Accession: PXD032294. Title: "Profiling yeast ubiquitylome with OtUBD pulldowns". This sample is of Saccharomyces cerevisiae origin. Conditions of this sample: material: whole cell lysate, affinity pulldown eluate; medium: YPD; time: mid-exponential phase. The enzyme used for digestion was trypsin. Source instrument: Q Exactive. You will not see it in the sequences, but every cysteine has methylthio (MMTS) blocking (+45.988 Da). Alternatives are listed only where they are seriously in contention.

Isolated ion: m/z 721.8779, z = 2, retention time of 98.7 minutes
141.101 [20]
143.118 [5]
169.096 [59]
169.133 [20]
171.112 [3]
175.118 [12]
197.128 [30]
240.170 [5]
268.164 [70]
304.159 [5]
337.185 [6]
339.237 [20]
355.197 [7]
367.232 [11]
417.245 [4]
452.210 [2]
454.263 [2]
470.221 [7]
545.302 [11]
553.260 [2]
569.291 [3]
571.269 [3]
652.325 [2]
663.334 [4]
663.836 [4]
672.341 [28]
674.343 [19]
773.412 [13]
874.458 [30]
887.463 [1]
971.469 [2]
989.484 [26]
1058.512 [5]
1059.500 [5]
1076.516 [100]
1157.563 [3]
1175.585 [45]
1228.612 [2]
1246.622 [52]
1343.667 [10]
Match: VPAVSDTVEQLER
Match probability: 99%
Chemical formula: C61H103N17O23
Precursor error: -0.0 ppm
Protein: Protein RCR1 (RCR1, P38212)
Residues: 179-191
Protein's organism: Saccharomyces cerevisiae
Precursor neutral mass: 1441.741 Da
Stretches of unproven order: none
Identified fragments: 141.101 -> int(PA-CO), 143.118 -> int(AV-CO), 169.096 -> int(PA), 169.133 -> a2, 171.112 -> int(AV), 175.118 -> y1, 197.128 -> b2, 240.170 -> a3, 268.164 -> b3, 304.159 -> y2, 339.237 -> a4, 355.197 -> int(PAVS), 367.232 -> b4, 417.245 -> y3, 454.263 -> b5, 470.221 -> int(PAVSD), 545.302 -> y4, 569.291 -> b6, 571.269 -> int(PAVSDT), 652.325 -> b7-H2O, 663.334 -> y12-H2O++, 663.836 -> y12-H2O++ 13C, 672.341 -> y12++, 674.343 -> y5, 773.412 -> y6, 874.458 -> y7, 971.469 -> y8-H2O, 989.484 -> y8, 1058.512 -> y9-H2O, 1059.500 -> y9-NH3, 1076.516 -> y9, 1175.585 -> y10, 1228.612 -> y11-H2O, 1246.622 -> y11, 1343.667 -> y12